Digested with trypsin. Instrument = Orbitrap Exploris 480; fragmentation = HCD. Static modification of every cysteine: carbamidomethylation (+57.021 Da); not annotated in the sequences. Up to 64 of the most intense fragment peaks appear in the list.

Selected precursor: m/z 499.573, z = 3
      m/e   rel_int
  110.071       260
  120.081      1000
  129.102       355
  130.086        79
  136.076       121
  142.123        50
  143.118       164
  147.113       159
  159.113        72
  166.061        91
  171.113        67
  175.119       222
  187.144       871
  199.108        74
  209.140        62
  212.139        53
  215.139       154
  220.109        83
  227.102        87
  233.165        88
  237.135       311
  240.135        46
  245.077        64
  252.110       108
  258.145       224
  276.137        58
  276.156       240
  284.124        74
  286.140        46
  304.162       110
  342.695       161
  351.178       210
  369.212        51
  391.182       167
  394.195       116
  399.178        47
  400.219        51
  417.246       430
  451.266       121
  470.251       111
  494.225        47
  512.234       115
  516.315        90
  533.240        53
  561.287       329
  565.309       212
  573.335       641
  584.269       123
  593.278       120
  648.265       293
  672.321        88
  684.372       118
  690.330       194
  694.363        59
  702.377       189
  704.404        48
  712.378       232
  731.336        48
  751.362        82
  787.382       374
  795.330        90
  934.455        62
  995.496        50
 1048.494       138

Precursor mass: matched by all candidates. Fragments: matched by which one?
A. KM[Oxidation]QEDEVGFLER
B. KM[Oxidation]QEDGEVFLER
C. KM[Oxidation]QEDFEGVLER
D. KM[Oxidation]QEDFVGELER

Answer: C
The number of matched b and y ions is 6 for A, 6 for B, 10 for C and 8 for D.

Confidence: secure, 99%
Marked peaks:
- 120.081: imm. F
- 175.119: y1
- 212.139: b2-CH4SO
- 276.137: b2
- 286.140: internal EGV
- 304.162: y2
- 400.219: y3-NH3
- 417.246: y3
- 516.315: y4
- 533.240: b4
- 573.335: y5
- 584.269: b5-CH4SO
- 648.265: b5
- 684.372: y6-H2O
- 702.377: y6
- 731.336: b6-CH4SO
- 795.330: b6